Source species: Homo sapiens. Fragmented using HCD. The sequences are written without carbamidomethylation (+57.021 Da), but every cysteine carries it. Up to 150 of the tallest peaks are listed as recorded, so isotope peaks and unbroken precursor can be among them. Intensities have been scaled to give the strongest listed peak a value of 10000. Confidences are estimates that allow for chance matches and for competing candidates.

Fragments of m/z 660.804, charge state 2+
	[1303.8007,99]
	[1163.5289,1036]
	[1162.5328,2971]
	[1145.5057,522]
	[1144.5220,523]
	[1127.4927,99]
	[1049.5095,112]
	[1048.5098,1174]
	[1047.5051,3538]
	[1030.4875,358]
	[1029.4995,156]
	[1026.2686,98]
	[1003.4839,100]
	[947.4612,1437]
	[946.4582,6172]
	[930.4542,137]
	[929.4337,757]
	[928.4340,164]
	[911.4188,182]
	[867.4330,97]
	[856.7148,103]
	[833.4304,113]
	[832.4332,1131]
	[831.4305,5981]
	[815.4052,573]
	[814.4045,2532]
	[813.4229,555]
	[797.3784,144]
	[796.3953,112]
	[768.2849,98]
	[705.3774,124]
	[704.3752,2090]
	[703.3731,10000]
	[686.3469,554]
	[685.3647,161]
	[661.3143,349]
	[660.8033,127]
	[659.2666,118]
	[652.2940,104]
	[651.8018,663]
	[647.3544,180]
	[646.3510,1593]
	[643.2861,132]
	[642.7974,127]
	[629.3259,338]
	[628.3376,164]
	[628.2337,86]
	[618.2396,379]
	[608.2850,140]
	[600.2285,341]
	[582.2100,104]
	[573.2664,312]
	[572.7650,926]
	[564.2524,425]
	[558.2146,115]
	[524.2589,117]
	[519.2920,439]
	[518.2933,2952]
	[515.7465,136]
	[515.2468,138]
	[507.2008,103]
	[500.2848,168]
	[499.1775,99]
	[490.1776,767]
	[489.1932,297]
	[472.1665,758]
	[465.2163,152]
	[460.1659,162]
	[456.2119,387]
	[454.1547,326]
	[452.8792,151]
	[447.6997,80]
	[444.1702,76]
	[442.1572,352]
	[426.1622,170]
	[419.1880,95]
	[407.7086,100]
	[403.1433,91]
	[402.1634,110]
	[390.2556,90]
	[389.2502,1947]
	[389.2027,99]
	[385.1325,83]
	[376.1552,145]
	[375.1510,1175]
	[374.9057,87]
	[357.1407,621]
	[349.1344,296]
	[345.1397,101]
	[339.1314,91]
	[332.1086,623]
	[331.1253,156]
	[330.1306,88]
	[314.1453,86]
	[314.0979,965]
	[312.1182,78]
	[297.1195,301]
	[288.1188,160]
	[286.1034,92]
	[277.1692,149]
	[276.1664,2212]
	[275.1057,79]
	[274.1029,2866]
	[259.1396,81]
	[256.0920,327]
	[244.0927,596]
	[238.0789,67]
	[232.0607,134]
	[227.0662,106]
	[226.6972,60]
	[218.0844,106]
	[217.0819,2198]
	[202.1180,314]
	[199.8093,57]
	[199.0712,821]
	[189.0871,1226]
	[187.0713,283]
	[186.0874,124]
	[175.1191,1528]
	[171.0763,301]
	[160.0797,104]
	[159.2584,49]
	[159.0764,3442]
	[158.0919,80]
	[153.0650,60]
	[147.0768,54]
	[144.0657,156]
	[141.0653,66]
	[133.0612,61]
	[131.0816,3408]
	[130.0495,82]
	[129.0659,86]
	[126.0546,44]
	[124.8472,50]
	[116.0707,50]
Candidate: SADTDQGQELTR
How sure: very strong, 99%
Chemical formula: C51H85N17O24 | Bond coverage: 10 of 11 | Measured neutral mass: 1319.593 Da
Fragment matches:
y1 175.1191
y2 276.1664
y3 389.2502
y4 518.2933
y5 646.3510
y6 703.3731
y7 831.4305
y8 946.4582
y9 1047.5051
y9^2 524.2589
y10 1162.5328
b2 159.0764
b3 274.1029
b4 375.1510
b5 490.1776
b6 618.2396
y1-NH3 158.0919
y2-NH3 259.1396
y4-H2O 500.2848
y5-H2O 628.3376
y5-NH3 629.3259
y6-H2O 685.3647
y6-NH3 686.3469
y7-H2O 813.4229
y7-NH3 814.4045
y7-NH3^2 407.7086
y8-NH3 929.4337
y8-NH3^2 465.2163
y9-H2O 1029.4995
y9-NH3 1030.4875
y9-H2O^2 515.2468
y10-H2O 1144.5220
y10-NH3 1145.5057
y10-H2O^2 572.7650
y11-H2O^2 608.2850
b2-H2O 141.0653
b3-H2O 256.0920
b4-H2O 357.1407
b5-H2O 472.1665
b6-H2O 600.2285
a2 131.0816
parent-H2O^2 651.8018
parent-NH3^2 652.2940
parent^2 660.8033
int(QG) 186.0874
int(AD) 187.0713
int(DT-CO) 189.0871
int(DT-H2O) 199.0712
int(DT) 217.0819
int(DQ) 244.0927
int(ADT) 288.1188
int(DTD-H2O) 314.0979
int(QGQ) 314.1453
int(DTD) 332.1086
int(TDQ) 345.1397
int(TDQG) 402.1634
int(ADTD) 403.1433
int(DTDQ) 460.1659
b2 M+1 160.0797
int(DT) M+1 218.0844
b3 M+1 275.1057
y2 M+1 277.1692
b4 M+1 376.1552
y3 M+1 390.2556
y9-H2O^2 M+1 515.7465
y4 M+1 519.2920
y10-H2O^2 M+1 573.2664
y5 M+1 647.3544
y6 M+1 704.3752
y6 M+2 705.3774
y7-NH3 M+1 815.4052
y7 M+1 832.4332
y7 M+2 833.4304
y8 M+1 947.4612
y9 M+1 1048.5098
y9 M+2 1049.5095
y10 M+1 1163.5289